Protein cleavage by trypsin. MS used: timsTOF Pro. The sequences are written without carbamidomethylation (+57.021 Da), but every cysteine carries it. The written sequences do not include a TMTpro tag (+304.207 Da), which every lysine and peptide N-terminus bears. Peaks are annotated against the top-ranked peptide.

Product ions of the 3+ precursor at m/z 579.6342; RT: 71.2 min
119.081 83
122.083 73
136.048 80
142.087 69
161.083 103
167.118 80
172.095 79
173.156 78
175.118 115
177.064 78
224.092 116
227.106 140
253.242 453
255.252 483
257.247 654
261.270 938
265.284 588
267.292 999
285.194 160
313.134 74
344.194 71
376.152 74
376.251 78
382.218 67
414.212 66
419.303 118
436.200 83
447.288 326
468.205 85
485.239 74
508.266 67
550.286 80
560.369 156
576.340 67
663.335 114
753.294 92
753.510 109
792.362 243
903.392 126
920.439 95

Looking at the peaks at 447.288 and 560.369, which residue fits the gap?
The interval measures 113.081 and matches leucine or isoleucine (L/I), residue mass 113.084.

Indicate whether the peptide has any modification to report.
Negative.

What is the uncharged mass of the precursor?
Mass (neutral) 1735.881 Da, computed as (m/z − 1.00728) × 3.

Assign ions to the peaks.
175.118 y1 +R
436.200 y3 +CT
663.335 y5 +NL
792.362 y6 +E
920.439 y7 +Q
376.251 b1 +A
447.288 b2 +A
560.369 b3 +L
903.392 y7-NH3

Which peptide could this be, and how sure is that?
  AALQEQENLCTR, very strong, 99%

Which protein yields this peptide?
Centrosomal protein of 152 kDa isoform X1 (Cep152, A0A9J7G6U5), residues 381 to 392.

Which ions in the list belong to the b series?
b1, b2 and b3.

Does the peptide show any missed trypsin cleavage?
No site was missed.